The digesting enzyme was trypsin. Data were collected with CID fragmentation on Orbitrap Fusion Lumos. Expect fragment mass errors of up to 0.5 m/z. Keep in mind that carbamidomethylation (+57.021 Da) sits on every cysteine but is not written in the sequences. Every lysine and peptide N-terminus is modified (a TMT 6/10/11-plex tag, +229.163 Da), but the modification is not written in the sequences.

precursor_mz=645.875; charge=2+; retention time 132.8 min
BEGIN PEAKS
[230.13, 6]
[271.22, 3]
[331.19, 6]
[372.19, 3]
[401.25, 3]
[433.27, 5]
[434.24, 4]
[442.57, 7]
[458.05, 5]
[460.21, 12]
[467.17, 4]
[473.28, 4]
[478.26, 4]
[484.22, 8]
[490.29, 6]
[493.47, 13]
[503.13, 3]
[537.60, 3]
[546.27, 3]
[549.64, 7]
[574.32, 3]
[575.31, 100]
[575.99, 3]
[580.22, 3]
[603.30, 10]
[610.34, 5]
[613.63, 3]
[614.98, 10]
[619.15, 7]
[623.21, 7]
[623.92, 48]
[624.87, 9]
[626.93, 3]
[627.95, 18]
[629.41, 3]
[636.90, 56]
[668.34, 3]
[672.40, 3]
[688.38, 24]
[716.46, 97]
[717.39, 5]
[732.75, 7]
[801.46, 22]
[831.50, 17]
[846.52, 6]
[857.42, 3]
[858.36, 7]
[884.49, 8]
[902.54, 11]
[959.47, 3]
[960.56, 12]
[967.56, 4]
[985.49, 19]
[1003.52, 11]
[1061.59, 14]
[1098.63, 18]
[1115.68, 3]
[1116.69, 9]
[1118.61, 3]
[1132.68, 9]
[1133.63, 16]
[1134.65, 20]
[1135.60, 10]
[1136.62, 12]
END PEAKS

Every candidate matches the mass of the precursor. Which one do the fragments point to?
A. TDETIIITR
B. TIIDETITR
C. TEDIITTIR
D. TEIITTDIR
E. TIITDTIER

Answer: C (TEDIITTIR). Matched b and y fragment ions: 7 for A, 8 for B, 13 for C, 6 for D and 3 for E.

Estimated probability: 99%
Explained peaks: 271.22 [y2-17], 331.19 [b1], 372.19 [y3-17], 460.21 [b2], 473.28 [y4-17], 490.29 [y4], 575.31 [b3], 603.30 [y5], 636.90 [parent-18^2+], 688.38 [b4], 716.46 [y6], 717.39 [y6 13C], 801.46 [b5], 831.50 [y7], 884.49 [b6-18], 902.54 [b6], 960.56 [y8], 985.49 [b7-18], 1003.52 [b7], 1098.63 [b8-18], 1116.69 [b8]